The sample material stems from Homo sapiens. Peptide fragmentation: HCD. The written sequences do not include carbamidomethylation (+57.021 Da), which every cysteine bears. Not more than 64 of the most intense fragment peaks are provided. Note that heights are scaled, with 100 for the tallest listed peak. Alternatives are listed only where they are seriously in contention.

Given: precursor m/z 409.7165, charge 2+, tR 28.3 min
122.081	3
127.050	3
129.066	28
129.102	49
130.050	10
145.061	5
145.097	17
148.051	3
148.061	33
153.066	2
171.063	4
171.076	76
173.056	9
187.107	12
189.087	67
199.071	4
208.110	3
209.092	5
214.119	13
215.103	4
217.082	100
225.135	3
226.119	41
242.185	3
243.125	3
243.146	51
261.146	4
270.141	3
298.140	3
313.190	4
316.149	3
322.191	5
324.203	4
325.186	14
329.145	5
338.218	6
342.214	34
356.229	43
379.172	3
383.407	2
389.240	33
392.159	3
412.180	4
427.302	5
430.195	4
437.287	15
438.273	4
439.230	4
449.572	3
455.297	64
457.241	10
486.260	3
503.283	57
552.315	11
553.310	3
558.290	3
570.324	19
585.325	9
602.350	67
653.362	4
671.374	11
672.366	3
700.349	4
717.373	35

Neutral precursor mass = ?
Applying (m/z − 1.00728) × 2 yields 817.418 Da.

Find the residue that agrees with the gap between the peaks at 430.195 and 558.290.
Delta = 128.095; match: lysine (K) (residue mass 128.095).

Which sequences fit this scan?
TDVNKIE
Probability correct: 0.99
Next best: n/a

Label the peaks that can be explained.
y1 (148.06); y2 (261.15); y3 (389.24); y4 (503.28); y5 (602.35); y6 (717.37); b2 (217.08); b3 (316.15); b4 (430.20); b5 (558.29); b6 (671.37); y1-H2O (130.05); y4-NH3 (486.26); y5-NH3 (585.33); y6-NH3 (700.35); b2-H2O (199.07); b3-H2O (298.14); b4-H2O (412.18); b6-H2O (653.36); a2 (189.09); internal DV-CO (187.11); internal VN (214.12); internal DV (215.10); internal KI (242.19); internal NK (243.15); internal DVN (329.15); internal VNK (342.21); internal NKI (356.23); internal VNKI (455.30); internal DVNK (457.24)

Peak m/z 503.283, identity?
Peak m/z 503.283 -> y4: the last 4 residues (NKIE), charge 1+.